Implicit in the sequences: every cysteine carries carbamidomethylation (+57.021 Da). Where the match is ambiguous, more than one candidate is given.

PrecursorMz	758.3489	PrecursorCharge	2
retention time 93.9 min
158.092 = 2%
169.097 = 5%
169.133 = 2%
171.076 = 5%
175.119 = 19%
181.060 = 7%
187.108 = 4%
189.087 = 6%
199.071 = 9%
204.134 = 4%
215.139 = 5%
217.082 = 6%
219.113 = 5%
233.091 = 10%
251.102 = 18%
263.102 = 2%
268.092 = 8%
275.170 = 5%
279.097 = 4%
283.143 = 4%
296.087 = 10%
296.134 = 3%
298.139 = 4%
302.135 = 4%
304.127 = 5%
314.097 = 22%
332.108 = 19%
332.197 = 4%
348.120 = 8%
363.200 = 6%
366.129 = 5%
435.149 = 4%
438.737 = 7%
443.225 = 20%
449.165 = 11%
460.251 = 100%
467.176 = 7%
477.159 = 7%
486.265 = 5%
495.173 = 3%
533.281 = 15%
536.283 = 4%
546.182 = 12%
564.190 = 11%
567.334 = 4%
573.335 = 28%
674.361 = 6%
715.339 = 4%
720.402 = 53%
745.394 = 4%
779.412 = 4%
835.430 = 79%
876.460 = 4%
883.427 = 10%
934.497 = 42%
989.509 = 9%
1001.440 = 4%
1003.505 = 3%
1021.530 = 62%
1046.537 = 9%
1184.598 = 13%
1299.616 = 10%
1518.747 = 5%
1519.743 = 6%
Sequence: ESDYSVDFLPSTR
Confidence: 99%
Modifications: none; Molecular formula: C66H98N16O25; Share of listed intensity explained: 74%; Bonds covered: 10 of 12; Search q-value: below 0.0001; Species: Ruegeria pomeroyi; Neutral mass: 1514.683 Da
Annotation: {"175.119": "y1", "363.200": "y3", "460.251": "y4", "573.335": "y5", "720.402": "y6", "835.430": "y7", "934.497": "y8", "1021.530": "y9", "1184.598": "y10", "1299.616": "y11", "217.082": "b2", "332.108": "b3", "495.173": "b4", "158.092": "y1-17", "443.225": "y4-17", "199.071": "b2-18", "314.097": "b3-18", "477.159": "b4-18", "564.190": "b5-18", "189.087": "a2", "467.176": "a4", "169.097": "int. SV-18", "187.108": "int. SV", "233.091": "int. YS-18", "251.102": "int. YS", "263.102": "int. DF", "279.097": "int. DY", "302.135": "int. SVD", "348.120": "int. SDY-18", "366.129": "int. SDY"}

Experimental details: Species in the dataset: Alteromonas macleodii and Ruegeria pomeroyi DSS-3. Enzymatic digestion was performed using trypsin. Tandem mass spectra were obtained on Orbitrap Fusion.